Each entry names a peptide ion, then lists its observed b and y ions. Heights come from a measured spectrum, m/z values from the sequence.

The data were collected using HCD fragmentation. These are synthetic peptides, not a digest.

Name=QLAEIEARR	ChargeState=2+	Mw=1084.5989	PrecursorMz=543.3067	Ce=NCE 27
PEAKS
175.119 [1000] "y1"
242.150 [245] "b2"
313.187 [137] "b3"
322.696 [138] "y5^2+"
387.217 [67] "y6^2+"
402.257 [369] "y3"
422.735 [152] "y7^2+"
442.230 [152] "b4"
456.251 [33] "b8^2+"
479.277 [140] "y8^2+"
531.300 [165] "y4"
555.314 [62] "b5"
644.384 [241] "y5"
684.356 [113] "b6"
773.426 [154] "y6"
844.464 [350] "y7"
911.495 [536] "b8"
//

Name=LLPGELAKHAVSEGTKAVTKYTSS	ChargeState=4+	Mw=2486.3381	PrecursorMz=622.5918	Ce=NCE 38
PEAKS
106.050 [337] "y1"
193.082 [674] "y2"
227.175 [1000] "b2"
294.130 [181] "y3"
457.193 [100] "y4"
492.772 [162] "y9^2+"
510.292 [45] "b5"
543.295 [68] "y10^2+"
555.953 [209] "y16^3+"
571.806 [153] "y11^2+"
585.288 [345] "y5"
679.844 [169] "y13^2+"
686.336 [573] "y6"
703.039 [72] "y20^3+"
722.046 [292] "y21^3+"
729.378 [150] "y14^2+"
754.397 [421] "y22^3+"
764.896 [172] "y15^2+"
785.404 [371] "y7"
833.426 [348] "y16^2+"
856.441 [467] "y8"
897.473 [88] "y17^2+"
932.992 [84] "y18^2+"
984.536 [222] "y9"
1358.680 [112] "y13"
1457.748 [52] "y14"
//

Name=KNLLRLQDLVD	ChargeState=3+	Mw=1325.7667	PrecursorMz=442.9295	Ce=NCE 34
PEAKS
134.045 [686] "y1"
233.113 [55] "y2"
243.145 [27] "b2"
313.211 [14] "b5^2+"
356.229 [22] "b3"
369.753 [18] "b6^2+"
433.782 [74] "b7^2+"
469.313 [10] "b4"
491.296 [1000] "b8^2+"
547.838 [246] "b9^2+"
597.372 [15] "b10^2+"
625.414 [22] "b5"
738.498 [12] "b6"
866.557 [10] "b7"
981.584 [87] "b8"
1094.668 [30] "b9"
//

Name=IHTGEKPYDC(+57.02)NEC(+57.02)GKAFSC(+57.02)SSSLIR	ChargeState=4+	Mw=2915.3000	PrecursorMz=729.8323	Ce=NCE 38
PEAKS
175.119 [382] "y1"
251.150 [1000] "b2"
288.203 [71] "y2"
352.198 [89] "b3"
401.287 [62] "y3"
488.319 [145] "y4"
538.262 [30] "b5"
575.351 [209] "y5"
656.838 [21] "y12^2+"
662.383 [416] "y6"
736.853 [61] "y13^2+"
822.414 [332] "y7"
858.396 [29] "y15^2+"
909.446 [629] "y8"
938.411 [48] "y16^2+"
995.924 [46] "y17^2+"
1056.514 [543] "y9"
1077.456 [30] "y18^2+"
1125.982 [100] "y19^2+"
1127.551 [576] "y10"
1255.646 [54] "y11"
1312.668 [105] "y12"
1472.698 [84] "y13"
//

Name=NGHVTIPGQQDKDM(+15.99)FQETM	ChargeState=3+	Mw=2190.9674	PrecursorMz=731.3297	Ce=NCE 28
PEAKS
150.058 [575] "y1"
251.106 [750] "y2"
309.131 [299] "b3"
380.149 [75] "y3"
408.199 [278] "b4"
452.735 [88] "b9^2+"
508.207 [40] "y4"
509.247 [259] "b5"
516.765 [47] "b10^2+"
622.331 [1000] "b6"
695.839 [91] "b13^2+"
769.357 [405] "b14^2+"
776.405 [68] "b8"
785.829 [61] "y13^2+"
842.891 [228] "b15^2+"
904.464 [105] "b9"
906.920 [246] "b16^2+"
971.442 [365] "b17^2+"
1021.965 [41] "b18^2+"
//

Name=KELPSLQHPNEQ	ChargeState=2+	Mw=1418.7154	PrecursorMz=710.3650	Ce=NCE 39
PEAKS
147.076 [1000] "y1"
258.145 [143] "b2"
371.229 [172] "b3"
487.215 [182] "y4"
624.274 [70] "y5"
1049.501 [84] "y9"
//

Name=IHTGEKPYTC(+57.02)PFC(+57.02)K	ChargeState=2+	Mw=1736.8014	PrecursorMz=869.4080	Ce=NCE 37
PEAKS
147.113 [74] "y1"
251.150 [1000] "b2"
307.143 [595] "y2"
352.198 [182] "b3"
454.212 [153] "y3"
551.265 [556] "y4"
666.357 [56] "b6"
711.295 [153] "y5"
812.343 [124] "y6"
1072.459 [401] "y8"
1187.551 [59] "b10"
1200.554 [74] "y9"
1386.618 [81] "y11"
1487.666 [96] "y12"
//

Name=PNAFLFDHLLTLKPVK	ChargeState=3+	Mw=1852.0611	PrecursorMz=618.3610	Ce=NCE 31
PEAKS
147.113 [466] "y1"
212.103 [746] "b2"
283.140 [398] "b3"
343.234 [924] "y3"
471.329 [241] "y4"
471.727 [523] "b8^2+"
524.847 [309] "y9^2+"
528.269 [191] "b9^2+"
655.895 [317] "y11^2+"
685.461 [366] "y6"
712.437 [784] "y12^2+"
785.971 [589] "y13^2+"
798.545 [494] "y7"
804.451 [396] "b14^2+"
805.388 [303] "b7"
821.490 [1000] "y14^2+"
878.511 [938] "y15^2+"
911.629 [203] "y8"
//

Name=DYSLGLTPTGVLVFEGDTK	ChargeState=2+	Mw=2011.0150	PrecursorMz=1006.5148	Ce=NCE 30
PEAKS
248.160 [78] "y2"
279.098 [88] "b2"
366.130 [174] "b3"
536.235 [122] "b5"
549.251 [107] "y5"
696.320 [202] "y6"
750.367 [131] "b7"
908.472 [93] "y8"
1064.562 [115] "y10"
1262.663 [1000] "y12"
1363.710 [476] "y13"
1476.794 [108] "y14"
1533.816 [167] "y15"
//

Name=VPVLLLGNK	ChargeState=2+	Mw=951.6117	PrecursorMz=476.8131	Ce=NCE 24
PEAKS
147.113 [80] "y1"
197.128 [130] "b2"
296.197 [63] "b3"
318.177 [76] "y3"
409.281 [39] "b4"
427.279 [1000] "y8^2+"
431.261 [65] "y4"
544.345 [92] "y5"
635.449 [21] "b6"
657.429 [171] "y6"
756.498 [211] "y7"
853.551 [169] "y8"
//

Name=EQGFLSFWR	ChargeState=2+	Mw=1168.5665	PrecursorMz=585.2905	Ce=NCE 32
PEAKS
175.119 [135] "y1"
258.108 [85] "b2"
315.130 [38] "b3"
354.695 [9] "y5^2+"
361.198 [150] "y2"
428.229 [6] "y6^2+"
462.198 [9] "b4"
508.267 [239] "y3"
520.769 [3] "y8^2+"
575.282 [4] "b5"
595.299 [1000] "y4"
708.383 [784] "y5"
855.451 [144] "y6"
912.473 [848] "y7"
1040.531 [6] "y8"
//